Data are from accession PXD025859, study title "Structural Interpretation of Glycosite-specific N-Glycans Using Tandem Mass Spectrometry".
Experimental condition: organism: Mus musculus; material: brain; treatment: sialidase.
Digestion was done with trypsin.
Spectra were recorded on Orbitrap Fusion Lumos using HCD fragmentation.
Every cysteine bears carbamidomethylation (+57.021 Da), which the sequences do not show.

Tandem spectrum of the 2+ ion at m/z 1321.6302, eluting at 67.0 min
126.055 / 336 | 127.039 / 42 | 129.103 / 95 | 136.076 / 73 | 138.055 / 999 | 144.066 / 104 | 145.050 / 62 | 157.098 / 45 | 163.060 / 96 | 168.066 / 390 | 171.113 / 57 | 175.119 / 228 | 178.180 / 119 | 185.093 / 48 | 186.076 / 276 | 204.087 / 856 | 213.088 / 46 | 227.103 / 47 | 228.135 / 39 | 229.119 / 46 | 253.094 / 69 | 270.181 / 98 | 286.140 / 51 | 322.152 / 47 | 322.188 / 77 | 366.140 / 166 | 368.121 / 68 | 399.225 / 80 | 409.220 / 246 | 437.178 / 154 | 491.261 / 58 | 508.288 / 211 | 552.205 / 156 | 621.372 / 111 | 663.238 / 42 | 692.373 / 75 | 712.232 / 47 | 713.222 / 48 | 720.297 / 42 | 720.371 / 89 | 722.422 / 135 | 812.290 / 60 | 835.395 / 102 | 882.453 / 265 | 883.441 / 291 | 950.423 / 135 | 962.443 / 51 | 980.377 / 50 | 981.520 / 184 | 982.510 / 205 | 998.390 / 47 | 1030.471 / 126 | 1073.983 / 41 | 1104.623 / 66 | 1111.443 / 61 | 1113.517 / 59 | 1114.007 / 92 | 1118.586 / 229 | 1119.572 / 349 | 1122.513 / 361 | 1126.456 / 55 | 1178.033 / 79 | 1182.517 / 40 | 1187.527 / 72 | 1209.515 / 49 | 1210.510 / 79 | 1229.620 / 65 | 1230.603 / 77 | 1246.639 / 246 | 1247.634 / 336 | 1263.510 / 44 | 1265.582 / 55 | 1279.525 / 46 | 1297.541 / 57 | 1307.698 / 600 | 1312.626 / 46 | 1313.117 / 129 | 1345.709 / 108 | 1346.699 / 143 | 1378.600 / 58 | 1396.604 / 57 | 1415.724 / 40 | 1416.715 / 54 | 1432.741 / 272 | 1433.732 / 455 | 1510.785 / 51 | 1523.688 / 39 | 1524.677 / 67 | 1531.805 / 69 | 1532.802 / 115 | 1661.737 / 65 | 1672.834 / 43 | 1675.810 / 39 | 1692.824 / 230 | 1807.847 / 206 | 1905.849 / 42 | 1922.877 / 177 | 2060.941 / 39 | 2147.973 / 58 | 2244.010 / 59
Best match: unidentified
Measured neutral mass: 2641.246 Da